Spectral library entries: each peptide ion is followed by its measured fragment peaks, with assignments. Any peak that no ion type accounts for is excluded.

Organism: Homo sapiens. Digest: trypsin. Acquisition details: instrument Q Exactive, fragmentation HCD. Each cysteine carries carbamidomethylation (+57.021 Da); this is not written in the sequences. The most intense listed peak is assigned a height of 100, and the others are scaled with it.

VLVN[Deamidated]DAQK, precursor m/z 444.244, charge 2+
[72.081, 71] <imm. V>
[84.081, 1] <imm. K-NH3>
[86.097, 42] <imm. L/I>
[129.102, 3] <y1-H2O>
[147.113, 3] <y1>
[185.165, 100] <a2>
[200.103, 1] <internal-AQ>
[213.159, 46] <b2>
[257.161, 1] <y2-H2O>
[258.144, 3] <y2-NH3>
[275.172, 5] <y2>
[302.098, 2] <internal-N[Deamidated]DA>
[338.168, 2] <y6²⁺>
[346.208, 7] <y3>
[401.165, 1] <internal-VN[Deamidated]DA>
[430.157, 3] <internal-N[Deamidated]DAQ>
[461.234, 8] <y4>
[576.262, 32] <y5>
[657.318, 3] <y6-H2O>
[658.308, 2] <y6-NH3>
[675.330, 90] <y6>
[788.414, 16] <y7>
Match confidence: 99%